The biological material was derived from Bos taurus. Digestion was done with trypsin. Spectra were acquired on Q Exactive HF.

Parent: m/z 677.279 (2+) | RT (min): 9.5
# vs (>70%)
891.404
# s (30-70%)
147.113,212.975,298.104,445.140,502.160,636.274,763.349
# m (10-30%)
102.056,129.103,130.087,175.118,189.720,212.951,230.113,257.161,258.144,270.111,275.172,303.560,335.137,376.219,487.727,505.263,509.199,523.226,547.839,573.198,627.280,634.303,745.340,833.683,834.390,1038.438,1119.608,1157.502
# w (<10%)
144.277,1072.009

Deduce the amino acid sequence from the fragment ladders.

Neutral precursor mass: 1352.543 Da, from m/z 677.279 at charge 2+.

y series (read from the C-terminus; start 19.018, water plus a proton):
y1 147.113: +128.095 = K
y2 275.172: +128.059 = Q
y3 376.219: +101.047 = T
y4 505.263: +129.044 = E
y5 634.303: +129.040 = E
y6 763.349: +129.046 = E
y7 834.390: +71.041 = A
y8 891.404: +57.014 = G
y9 1038.438: +147.034 = M(+15.99)
Subtracting the last y ion from MH+: 315.11 = a gap that fits E + W (order open)

Result: [315.11 Da]M[Oxidation]GAEEETQK, incomplete where a mass is shown.

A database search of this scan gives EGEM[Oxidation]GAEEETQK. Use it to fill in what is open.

- EGE: calculated 315.107, observed 315.11
Peptide mass: 1352.540 Da (calculated).

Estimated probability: 99%
Annotation:
102.056: a1
129.103: y1-H2O
130.087: y1-NH3
147.113: y1
230.113: internal TQ
257.161: y2-H2O
258.144: y2-NH3
275.172: y2
298.104: b3-H2O
376.219: y3
445.140: b4-H2O
502.160: b5-H2O
505.263: y4
573.198: b6-H2O
634.303: y5
745.340: y6-H2O
763.349: y6
834.390: y7
891.404: y8
1038.438: y9